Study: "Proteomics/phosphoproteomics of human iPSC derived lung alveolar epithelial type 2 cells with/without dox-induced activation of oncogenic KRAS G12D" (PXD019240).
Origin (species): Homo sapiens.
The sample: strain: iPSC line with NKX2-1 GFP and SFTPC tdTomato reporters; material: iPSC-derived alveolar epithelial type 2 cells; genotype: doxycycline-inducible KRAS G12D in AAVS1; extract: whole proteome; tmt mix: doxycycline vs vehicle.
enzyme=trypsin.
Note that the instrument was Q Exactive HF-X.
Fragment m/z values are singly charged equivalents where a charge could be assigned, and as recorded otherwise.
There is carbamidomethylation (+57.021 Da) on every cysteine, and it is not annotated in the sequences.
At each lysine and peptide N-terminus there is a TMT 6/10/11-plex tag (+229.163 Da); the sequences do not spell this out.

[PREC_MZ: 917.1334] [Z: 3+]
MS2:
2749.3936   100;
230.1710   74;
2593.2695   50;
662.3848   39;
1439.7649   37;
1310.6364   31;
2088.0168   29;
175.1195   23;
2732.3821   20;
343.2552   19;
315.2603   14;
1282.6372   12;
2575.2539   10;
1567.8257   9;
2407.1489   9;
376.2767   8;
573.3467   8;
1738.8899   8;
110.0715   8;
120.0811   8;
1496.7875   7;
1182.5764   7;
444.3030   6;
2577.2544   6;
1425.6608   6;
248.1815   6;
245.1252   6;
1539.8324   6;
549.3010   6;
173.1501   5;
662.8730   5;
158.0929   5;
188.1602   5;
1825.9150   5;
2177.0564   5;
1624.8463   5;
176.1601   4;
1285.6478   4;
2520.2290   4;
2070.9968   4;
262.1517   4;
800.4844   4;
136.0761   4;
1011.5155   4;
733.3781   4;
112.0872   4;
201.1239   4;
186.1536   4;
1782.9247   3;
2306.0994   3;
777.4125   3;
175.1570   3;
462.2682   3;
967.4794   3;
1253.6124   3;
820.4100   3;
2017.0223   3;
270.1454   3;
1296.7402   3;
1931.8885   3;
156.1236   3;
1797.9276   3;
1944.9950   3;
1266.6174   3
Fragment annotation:
175.12 y(1) +R
262.15 y(2) +S
462.27 y(4) +SL
549.30 y(5) +S
662.38 y(6) +L
777.41 y(7) +D
1011.52 y(9) +SF
1182.58 y(11) +GN
1253.61 y(12) +A
1310.64 y(13) +G
1425.66 y(14) +D
1782.92 y(15) +K
2017.02 y(17) +SF
2177.06 y(18) +C
2306.10 y(19) +E
2407.15 y(20) +T
343.26 b(1) +L
444.30 b(2) +T
573.35 b(3) +E
733.38 b(4) +C
820.41 b(5) +S
967.48 b(6) +F
662.87 b(7)^2 +K
1439.76 b(8) +D
1496.79 b(9) +G
1567.83 b(10) +A
1624.85 b(11) +G
1738.89 b(12) +N
1825.92 b(13) +S
2088.02 b(15) +FD
158.09 y(1)-NH3
245.13 y(2)-NH3
2071.00 b(15)-NH3
315.26 a(1)
1539.83 a(10)
1797.93 a(13)
2749.39 prec
201.12 int LS
112.09 imm R-NH3
120.08 imm F
230.17 whole tag
Possible sequences:
1) LTECSFKDGAGNSFDLSSLSR (near certain)
Elemental formula: C112[13C]8H191N29[15N]2O40S | Calculated monoisotopic mass: 2748.3794 Da | Precursor error: -0.4 ppm | Matched intensity: 75% | Backbone bonds with an ion: 19 of 20 | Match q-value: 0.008 | Protein's organism: Homo sapiens | Neutral mass: 2748.378 Da | Order not fixed by the main ion series: S18-L19